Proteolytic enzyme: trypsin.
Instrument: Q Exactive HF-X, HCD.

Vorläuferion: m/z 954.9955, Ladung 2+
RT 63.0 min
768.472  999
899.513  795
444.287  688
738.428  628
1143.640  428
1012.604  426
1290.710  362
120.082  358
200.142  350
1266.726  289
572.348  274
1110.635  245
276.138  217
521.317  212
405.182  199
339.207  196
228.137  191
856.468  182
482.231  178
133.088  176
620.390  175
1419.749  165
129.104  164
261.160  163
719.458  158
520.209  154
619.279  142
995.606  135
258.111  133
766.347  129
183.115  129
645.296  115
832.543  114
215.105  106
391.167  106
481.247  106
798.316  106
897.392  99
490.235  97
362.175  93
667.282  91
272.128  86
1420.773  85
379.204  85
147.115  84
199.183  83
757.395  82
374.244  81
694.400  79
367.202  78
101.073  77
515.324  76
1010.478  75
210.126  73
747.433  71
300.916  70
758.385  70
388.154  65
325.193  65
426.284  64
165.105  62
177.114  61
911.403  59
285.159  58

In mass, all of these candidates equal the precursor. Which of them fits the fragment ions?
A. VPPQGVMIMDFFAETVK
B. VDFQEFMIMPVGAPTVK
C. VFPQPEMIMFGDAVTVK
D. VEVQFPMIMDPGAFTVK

B: VDFQEFMIMPVGAPTVK.

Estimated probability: 0.99
Identified fragments: 101.073 Imm-Q, 120.082 Imm-F, 129.104 y1-H2O, 147.115 y1, 215.105 b2, 228.137 internal VGA, 258.111 internal QE, 276.138 internal FQ, 325.193 internal PVGA, 362.175 b3, 391.167 internal DFQ, 405.182 internal FQE, 444.287 y4, 490.235 b4, 515.324 y5, 520.209 internal DFQE, 572.348 y6, 619.279 b5, 766.347 b6, 768.472 y8, 897.392 b7, 899.513 y9, 1010.478 b8, 1012.604 y10, 1143.640 y11, 1290.710 y12, 1419.749 y13